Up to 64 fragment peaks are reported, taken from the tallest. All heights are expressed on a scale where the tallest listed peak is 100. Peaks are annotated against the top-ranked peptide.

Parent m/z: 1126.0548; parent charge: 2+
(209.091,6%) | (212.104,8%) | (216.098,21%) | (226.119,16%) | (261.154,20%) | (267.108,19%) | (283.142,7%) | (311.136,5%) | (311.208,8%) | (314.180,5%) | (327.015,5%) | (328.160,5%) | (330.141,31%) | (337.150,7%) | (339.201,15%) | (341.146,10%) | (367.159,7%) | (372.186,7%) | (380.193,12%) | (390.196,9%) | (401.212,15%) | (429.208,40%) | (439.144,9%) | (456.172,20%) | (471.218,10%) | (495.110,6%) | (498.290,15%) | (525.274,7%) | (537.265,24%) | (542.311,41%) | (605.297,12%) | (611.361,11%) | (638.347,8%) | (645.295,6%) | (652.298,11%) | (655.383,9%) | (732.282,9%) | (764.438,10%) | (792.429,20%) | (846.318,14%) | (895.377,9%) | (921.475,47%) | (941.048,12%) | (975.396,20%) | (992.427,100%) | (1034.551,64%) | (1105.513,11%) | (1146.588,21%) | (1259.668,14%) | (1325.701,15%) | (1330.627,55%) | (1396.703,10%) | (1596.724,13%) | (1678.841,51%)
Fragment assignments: 212.104 int(PN) | 216.098 b2 | 226.119 int(PQ) | 261.154 y2 | 267.108 int(HE) | 328.160 int(NNV) | 330.141 b3 | 339.201 int(PQI) | 341.146 int(PNE) | 372.186 y3-18 | 380.193 int(LHE) | 390.196 y3 | 401.212 a4 | 429.208 b4 | 456.172 int(PNED) | 525.274 b5-17 | 537.265 y4 | 638.347 b6-17 | 652.298 y5 | 655.383 b6 | 732.282 int(PNEDFE) | 764.438 a7 | 792.429 b7 | 895.377 y7 | 921.475 b8 | 975.396 y8-17 | 992.427 y8 | 1105.513 y9 | 1146.588 b10 | 1259.668 b11 | 1330.627 y11 | 1596.724 y13
Match: TNNVILHEPQIPNEDFENK, 99%
PTMs: none | Formula: C98H151N27O34 | Theoretical neutral mass: 2250.0917 Da | Share of listed intensity explained: 66% | Backbone bonds with an ion: 13 of 18 | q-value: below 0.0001 | Neutral mass: 2250.095 Da

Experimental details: Sample conditions: organism: Cuerna striata; material: spermatostyles (pooled from several males); extract: SDS-PAGE gel slice, in-gel tryptic digest; fraction: gel slice 2. Proteins were digested with trypsin. Tandem mass spectra were obtained on Orbitrap Fusion Lumos.